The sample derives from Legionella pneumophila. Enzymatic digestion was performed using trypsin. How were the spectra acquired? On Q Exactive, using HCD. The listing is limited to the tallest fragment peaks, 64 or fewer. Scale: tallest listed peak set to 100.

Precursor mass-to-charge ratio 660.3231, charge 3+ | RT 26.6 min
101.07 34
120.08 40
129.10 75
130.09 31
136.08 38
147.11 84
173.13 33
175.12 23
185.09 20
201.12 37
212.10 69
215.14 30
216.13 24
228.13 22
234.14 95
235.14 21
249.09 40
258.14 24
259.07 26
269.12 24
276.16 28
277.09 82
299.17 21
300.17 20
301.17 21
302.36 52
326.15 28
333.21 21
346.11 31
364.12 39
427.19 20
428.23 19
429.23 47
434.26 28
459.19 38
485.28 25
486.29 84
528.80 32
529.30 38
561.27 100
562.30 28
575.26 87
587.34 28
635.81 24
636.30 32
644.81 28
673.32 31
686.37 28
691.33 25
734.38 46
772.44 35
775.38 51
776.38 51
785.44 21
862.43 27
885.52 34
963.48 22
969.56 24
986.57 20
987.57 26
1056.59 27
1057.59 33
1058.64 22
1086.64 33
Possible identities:
1. M[Oxidation]ESLLTPNNTQM[Oxidation]TPLEK (prob. 0.99)
Chemical formula: C82H139N21O31S2
Monoisotopic mass: 1977.9387 Da
Precursor mass error: +4.4 ppm
Backbone bonds with an ion: 10 of 16
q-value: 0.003
Neutral mass: 1977.947 Da
Stretches of unproven order: M1-E2, L4-T6, P7-N9, P14-L15
Labelled peaks: [(101.07, "imm Q"), (129.10, "y1-H2O+"), (130.09, "y1-NH3+"), (147.11, "y1+"), (249.09, "a2+"), (258.14, "y2-H2O+"), (259.07, "b2-H2O+"), (276.16, "y2+"), (277.09, "b2+"), (326.15, "internal PNN"), (346.11, "b3-H2O+"), (364.12, "b3+"), (427.19, "internal TPNN"), (459.19, "b4-H2O+"), (486.29, "y4+"), (587.34, "y5+"), (635.81, "y11-H2O++"), (636.30, "y11-NH3++"), (644.81, "y11++"), (673.32, "b6-H2O+"), (691.33, "b6+"), (734.38, "y6+"), (862.43, "y7+"), (963.48, "y8+")]